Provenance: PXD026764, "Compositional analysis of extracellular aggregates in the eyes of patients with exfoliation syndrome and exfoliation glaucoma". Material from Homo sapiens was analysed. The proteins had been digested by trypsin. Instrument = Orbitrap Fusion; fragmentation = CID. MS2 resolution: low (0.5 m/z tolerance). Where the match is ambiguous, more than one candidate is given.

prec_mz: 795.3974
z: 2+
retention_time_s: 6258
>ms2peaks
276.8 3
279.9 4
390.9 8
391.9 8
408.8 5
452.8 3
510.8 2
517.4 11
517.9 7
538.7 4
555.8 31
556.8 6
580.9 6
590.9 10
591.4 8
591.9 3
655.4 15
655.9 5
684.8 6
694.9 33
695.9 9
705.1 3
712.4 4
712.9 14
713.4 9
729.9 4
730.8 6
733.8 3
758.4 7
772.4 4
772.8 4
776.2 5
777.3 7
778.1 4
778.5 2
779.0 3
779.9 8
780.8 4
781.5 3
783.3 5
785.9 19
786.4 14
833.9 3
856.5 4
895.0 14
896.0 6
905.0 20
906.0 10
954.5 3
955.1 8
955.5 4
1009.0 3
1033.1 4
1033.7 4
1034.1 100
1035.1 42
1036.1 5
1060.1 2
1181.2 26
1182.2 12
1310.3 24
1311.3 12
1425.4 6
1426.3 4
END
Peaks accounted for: 279.9 (y2 +NF), 408.8 (y3 +E), 555.8 (y4 +F), 684.8 (y5 +E), 895.0 (y7 +PL), 1009.0 (y8 +N), 580.9 (b3 +[TMT6plex]-FGF), 694.9 (b4 +N), 905.0 (b6 +PL), 1034.1 (b7 +E), 1181.2 (b8 +F), 1310.3 (b9 +E), 390.9 (y3-H2O), 538.7 (y4-NH3), 779.9 (y6-H2O), 785.9 (prec-H2O^2), 556.8 (y4 13C), 695.9 (b4 13C), 780.8 (y6-H2O 13C), 896.0 (y7 13C), 906.0 (b6 13C), 1035.1 (b7 13C), 1182.2 (b8 13C), 1311.3 (b9 13C)
Possible identities:
- [TMT6plex]-FGFNPLEFENF (very high, 99%)
Theoretical neutral mass: 1588.7765 Da
Backbone bonds with an ion: 6 of 10
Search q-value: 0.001
From protein: Laminin subunit alpha-5 (LAMA5, O15230)
Protein positions: 891-901
Taxon: Homo sapiens
Precursor neutral mass: 1588.780 Da
Termini: one end was not made by the enzyme